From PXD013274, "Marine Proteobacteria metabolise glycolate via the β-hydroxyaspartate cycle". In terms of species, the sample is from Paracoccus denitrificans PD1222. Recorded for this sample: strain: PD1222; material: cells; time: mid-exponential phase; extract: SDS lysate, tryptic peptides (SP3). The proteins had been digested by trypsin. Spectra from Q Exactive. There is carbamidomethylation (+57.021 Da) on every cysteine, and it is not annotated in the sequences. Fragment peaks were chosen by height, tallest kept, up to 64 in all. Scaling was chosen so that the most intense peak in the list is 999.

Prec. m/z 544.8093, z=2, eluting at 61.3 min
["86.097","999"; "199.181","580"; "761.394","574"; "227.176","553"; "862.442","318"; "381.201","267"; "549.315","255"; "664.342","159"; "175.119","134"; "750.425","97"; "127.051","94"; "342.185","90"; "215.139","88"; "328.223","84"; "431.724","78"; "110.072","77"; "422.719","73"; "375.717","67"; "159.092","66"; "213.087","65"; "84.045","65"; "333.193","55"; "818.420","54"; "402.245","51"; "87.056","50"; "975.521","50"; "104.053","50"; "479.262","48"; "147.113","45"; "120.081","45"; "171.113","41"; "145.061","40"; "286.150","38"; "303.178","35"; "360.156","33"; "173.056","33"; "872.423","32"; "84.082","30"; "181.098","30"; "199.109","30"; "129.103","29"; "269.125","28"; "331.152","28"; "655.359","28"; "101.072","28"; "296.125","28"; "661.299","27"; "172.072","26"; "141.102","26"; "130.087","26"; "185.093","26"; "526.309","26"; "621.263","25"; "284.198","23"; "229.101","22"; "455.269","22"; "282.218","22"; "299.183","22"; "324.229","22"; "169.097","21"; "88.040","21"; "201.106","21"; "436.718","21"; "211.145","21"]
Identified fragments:
ion	m/z
y1	175.12
y2	303.18
y3	402.25
y4	549.32
y5	664.34
y6	761.39
y6++	381.20
y7	862.44
y7++	431.72
y8	975.52
b2	227.18
b3	328.22
y2-NH3	286.15
y7-H2O++	422.72
y8-H2O++	479.26
a2	199.18
int TP-CO	171.11
int TP-H2O	181.10
int PD-CO	185.09
int TP	199.11
int PD	213.09
int LT	215.14
int PDF	360.16
Imm-Q-NH3	84.05
Imm-L/I	86.10
Imm-D	88.04
Imm-Q	101.07
Imm-F	120.08
Possible sequences:
1) ILTPDFVQR: 0.99
Modified residues: none
Mass error: +1.3 ppm
Observed mass: 1087.604 Da